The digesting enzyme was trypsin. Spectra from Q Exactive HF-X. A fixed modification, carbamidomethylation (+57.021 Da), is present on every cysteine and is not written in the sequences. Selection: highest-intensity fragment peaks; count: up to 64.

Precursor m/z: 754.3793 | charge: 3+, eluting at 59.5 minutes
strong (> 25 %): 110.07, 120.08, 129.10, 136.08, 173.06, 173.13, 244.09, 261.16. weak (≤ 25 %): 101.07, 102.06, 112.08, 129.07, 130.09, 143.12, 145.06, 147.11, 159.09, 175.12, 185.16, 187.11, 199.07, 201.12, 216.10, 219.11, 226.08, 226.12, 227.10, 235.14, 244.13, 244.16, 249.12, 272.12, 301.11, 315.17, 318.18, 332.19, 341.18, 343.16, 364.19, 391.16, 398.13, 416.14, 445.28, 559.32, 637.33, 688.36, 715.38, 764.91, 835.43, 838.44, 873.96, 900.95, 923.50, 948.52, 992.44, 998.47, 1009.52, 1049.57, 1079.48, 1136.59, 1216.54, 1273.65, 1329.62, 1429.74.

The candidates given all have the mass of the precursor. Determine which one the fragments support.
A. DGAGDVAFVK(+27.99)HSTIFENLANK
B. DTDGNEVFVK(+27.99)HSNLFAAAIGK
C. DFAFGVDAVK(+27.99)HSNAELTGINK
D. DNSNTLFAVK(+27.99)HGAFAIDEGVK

A; DGAGDVAFVK(+27.99)HSTIFENLANK.

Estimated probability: 90%
Annotated peaks: 147.11 = y1 +K, 261.16 = y2 +N, 332.19 = y3 +A, 445.28 = y4 +L, 559.32 = y5 +N, 688.36 = y6 +E, 835.43 = y7 +F, 948.52 = y8 +I, 1049.57 = y9 +T, 1136.59 = y10 +S, 1273.65 = y11 +H, 637.33 = y11++, 1429.74 = y12 +K(+27.99), 715.38 = y12++, 764.91 = y13++ +V, 838.44 = y14++ +F, 873.96 = y15++ +A, 923.50 = y16++ +V, 1009.52 = y18++ +GD, 173.06 = b2 +DG, 244.09 = b3 +A, 301.11 = b4 +G, 416.14 = b5 +D, 129.10 = y1-H2O, 130.09 = y1-NH3, 244.13 = y2-NH3, 315.17 = y3-NH3, 226.08 = b3-H2O, 398.13 = b5-H2O, 145.06 = a2, 216.10 = a3, 101.07 = int GA-CO, 129.07 = int GA, 219.11 = int AF, 272.12 = int GDV, 318.18 = int VAF, 343.16 = int AGDV, 391.16 = int FEN, 102.06 = imm. E, 110.07 = imm. H, 120.08 = imm. F